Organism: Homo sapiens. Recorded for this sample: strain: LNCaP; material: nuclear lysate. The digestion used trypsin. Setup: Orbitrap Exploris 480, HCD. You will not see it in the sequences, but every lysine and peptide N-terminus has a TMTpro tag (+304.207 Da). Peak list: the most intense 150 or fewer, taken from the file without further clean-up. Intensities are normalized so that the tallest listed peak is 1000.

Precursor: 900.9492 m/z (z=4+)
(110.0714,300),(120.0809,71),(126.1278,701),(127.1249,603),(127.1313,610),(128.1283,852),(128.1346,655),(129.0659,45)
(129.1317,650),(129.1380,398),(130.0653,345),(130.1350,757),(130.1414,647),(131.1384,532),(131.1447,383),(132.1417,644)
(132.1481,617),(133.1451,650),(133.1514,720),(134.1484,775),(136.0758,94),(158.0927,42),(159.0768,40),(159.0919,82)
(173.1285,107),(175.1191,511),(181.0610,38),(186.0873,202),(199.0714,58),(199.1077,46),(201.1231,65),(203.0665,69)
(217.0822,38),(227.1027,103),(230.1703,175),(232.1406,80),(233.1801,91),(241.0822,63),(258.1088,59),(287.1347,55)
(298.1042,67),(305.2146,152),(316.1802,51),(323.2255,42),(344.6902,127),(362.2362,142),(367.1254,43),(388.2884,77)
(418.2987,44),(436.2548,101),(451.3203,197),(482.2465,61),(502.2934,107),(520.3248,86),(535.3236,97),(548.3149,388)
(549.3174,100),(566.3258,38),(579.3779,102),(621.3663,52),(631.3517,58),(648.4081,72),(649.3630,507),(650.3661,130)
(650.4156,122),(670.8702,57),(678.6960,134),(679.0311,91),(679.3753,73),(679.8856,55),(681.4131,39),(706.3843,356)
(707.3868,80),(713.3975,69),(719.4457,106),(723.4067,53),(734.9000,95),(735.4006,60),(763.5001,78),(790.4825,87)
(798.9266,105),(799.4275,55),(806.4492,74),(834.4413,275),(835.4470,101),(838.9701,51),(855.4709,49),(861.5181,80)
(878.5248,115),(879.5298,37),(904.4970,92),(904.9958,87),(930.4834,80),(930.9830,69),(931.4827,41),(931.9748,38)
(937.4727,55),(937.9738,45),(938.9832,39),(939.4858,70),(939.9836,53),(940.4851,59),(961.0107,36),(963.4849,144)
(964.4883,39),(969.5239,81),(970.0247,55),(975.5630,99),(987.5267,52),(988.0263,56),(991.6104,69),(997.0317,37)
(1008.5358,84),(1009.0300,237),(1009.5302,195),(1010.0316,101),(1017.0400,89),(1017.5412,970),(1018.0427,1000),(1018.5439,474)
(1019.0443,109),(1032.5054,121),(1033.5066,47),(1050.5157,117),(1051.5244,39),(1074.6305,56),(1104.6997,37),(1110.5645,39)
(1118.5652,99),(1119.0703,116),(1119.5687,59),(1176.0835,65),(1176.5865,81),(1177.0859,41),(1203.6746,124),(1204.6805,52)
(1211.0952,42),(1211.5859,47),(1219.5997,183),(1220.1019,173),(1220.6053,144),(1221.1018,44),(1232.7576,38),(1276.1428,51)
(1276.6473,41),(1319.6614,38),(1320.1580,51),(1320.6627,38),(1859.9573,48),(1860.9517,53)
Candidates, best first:
- GWTGQESLSDSDPEMWELLQREKDR (near certain)
Elemental formula: C143[13C]14H244N38[15N]4O52S; Calculated monoisotopic mass: 3599.7812 Da; Precursor mass error: -3.7 ppm; Protein match: Serine hydroxymethyltransferase, mitochondrial (SHMT2, P34897); Precursor neutral mass: 3599.768 Da; Order taken from the database: S11-D12, P13-E14, W16-E17, L18-D24
Peak identities: 126.13 (tag reporter), 127.12 (tag reporter), 127.13 (tag reporter), 128.13 (tag reporter), 128.13 (tag reporter), 129.13 (tag reporter), 129.14 (tag reporter), 130.14 (tag reporter), 130.14 (tag reporter), 131.14 (tag reporter), 131.14 (tag reporter), 132.14 (tag reporter), 132.15 (tag reporter), 133.15 (tag reporter), 133.15 (tag reporter), 134.15 (tag reporter), 158.09 (y1-NH3), 159.08 (TG internal), 159.09 (W immonium), 173.13 (SL-CO internal), 175.12 (y1), 186.09 (GQ internal), 199.07 (ES-H2O internal), 199.11 (PE-CO internal), 201.12 (SL internal), 203.07 (SD internal), 217.08 (ES internal), 227.10 (PE internal), 258.11 (QE internal), 287.13 (TGQ internal), 305.21 (tag ion), 362.24 (b1), 520.32 (a2), 548.31 (b2), 549.32 (b2 M+1), 621.37 (a3), 631.35 (b3-H2O), 649.36 (b3), 650.37 (b3 M+1), 678.70 (y13 3+), 679.03 (y13 3+ M+1), 681.41 (y8 2+), 706.38 (b4), 707.39 (b4 M+1), 806.45 (a5), 834.44 (b5), 835.45 (b5 M+1), 838.97 (y10 2+), 904.50 (y11 2+), 905.00 (y11 2+ M+1), 963.48 (b6), 964.49 (b6 M+1), 1008.54 (y13-H2O 2+), 1009.03 (y13-NH3 2+), 1009.53 (y13-NH3 2+ M+1), 1010.03 (y13-NH3 2+ M+2), 1017.54 (y13 2+), 1018.04 (y13 2+ M+1), 1018.54 (y13 2+ M+2), 1019.04 (y13 2+ M+3), 1032.51 (b7-H2O), 1033.51 (b7-H2O M+1), 1050.52 (b7), 1051.52 (b7 M+1), 1118.57 (y15 2+), 1119.07 (y15 2+ M+1), 1119.57 (y15 2+ M+2), 1176.08 (y16 2+), 1176.59 (y16 2+ M+1), 1177.09 (y16 2+ M+2), 1219.60 (y17 2+), 1220.10 (y17 2+ M+1), 1220.61 (y17 2+ M+2), 1221.10 (y17 2+ M+3), 1276.14 (y18 2+), 1276.65 (y18 2+ M+1), 1319.66 (y19 2+), 1320.16 (y19 2+ M+1), 1320.66 (y19 2+ M+2)